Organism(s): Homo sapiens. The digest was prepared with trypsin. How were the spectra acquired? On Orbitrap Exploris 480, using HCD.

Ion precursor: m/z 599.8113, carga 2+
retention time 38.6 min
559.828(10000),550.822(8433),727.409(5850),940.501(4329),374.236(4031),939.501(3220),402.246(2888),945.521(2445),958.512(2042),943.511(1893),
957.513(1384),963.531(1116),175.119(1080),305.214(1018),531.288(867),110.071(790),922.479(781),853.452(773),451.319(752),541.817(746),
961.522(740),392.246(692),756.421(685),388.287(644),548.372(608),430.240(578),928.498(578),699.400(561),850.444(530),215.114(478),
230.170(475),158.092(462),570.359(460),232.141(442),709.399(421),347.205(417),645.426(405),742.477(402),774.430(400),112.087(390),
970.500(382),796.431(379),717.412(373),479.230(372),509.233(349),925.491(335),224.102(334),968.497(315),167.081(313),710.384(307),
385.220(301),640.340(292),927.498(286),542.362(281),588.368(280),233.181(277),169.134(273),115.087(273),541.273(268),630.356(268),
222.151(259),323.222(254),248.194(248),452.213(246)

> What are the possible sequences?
{"(+304.21)-S(+79.97)PVEGLGR": "confident, 99%"}

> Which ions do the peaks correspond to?
y1	175.12
y2	232.14
y4	402.25
y5	531.29
y6	630.36
y7	727.41
y1-NH3	158.09
y2-NH3	215.11
y4-NH3	385.22
y7-H2O	709.40
y7-NH3	710.38
b3-H3PO4	570.36
b4-H3PO4	699.40
b5-H3PO4	756.42
a2	541.27
a3	640.34
precursor-H3PO4(2+)	550.82
R-NH3 immonium	112.09
whole tag	305.21

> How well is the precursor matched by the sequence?
The calculated m/z comes out at 599.8112, for an error of +0.1 ppm.

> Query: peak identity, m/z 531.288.
The peak at m/z 531.288 belongs to y5, i.e. the last 5 residues (EGLGR), charge 1+.

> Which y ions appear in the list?
y1, y2, y4, y5, y6 and y7.

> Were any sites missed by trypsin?
No.